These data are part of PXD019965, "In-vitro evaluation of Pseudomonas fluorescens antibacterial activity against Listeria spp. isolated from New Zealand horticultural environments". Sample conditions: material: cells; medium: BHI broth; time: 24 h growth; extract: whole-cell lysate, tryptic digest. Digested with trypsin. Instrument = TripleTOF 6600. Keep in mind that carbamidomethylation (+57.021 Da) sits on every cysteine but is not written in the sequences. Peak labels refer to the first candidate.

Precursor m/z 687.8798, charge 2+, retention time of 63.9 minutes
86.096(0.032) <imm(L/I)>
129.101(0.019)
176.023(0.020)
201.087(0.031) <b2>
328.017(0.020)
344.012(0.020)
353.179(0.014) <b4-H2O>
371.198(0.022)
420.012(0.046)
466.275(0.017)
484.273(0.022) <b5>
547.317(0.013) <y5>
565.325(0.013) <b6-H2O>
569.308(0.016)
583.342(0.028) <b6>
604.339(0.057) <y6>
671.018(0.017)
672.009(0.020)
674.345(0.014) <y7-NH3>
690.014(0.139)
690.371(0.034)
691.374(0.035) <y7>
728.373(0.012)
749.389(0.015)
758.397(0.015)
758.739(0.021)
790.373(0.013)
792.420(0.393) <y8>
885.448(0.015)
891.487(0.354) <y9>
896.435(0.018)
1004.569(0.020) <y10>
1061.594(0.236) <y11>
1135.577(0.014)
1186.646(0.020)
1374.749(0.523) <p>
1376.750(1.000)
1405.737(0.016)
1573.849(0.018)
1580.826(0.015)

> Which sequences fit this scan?
EAIGLVTSGSTLAR (prob. 0.99)

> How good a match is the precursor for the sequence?
Against the calculated m/z of 687.8830, the error is -4.6 ppm.